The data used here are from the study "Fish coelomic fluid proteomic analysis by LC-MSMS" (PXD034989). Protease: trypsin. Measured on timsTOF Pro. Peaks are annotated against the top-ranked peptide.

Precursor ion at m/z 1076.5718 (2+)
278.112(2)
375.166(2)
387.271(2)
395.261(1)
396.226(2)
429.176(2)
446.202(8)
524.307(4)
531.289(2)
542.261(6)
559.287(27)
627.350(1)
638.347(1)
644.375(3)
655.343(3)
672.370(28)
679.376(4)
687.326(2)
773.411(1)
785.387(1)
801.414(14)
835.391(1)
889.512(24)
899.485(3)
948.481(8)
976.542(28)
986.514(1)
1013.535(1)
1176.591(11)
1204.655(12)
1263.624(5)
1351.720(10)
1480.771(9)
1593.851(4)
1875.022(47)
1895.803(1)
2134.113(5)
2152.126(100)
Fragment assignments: 387.271 -> y3 | 679.376 -> y5 | 889.512 -> y7 | 976.542 -> y8 | 1204.655 -> y10 | 1351.720 -> y11 | 1480.771 -> y12 | 1593.851 -> y13 | 1875.022 -> y16 | 278.112 -> b2 | 375.166 -> b3 | 446.202 -> b4 | 559.287 -> b5 | 672.370 -> b6 | 801.414 -> b7 | 948.481 -> b8 | 1176.591 -> b10 | 1263.624 -> b11 | 986.514 -> y17-NH3(2+) | 429.176 -> b4-NH3 | 542.261 -> b5-NH3 | 655.343 -> b6-NH3 | 531.289 -> a5 | 644.375 -> a6 | 2152.126 -> prec | 396.226 -> internal NPAL | 524.307 -> internal PALIE
Ranking:
#1 YNPALIEFEVSPIYELVR: secure
Chemical formula: C102H154N22O29
Error: +1.8 ppm
Matched intensity: 95%
Residues the ladder does not order: Y1-N2, E9-V10, P12-I13, Y14-E15, L16-R18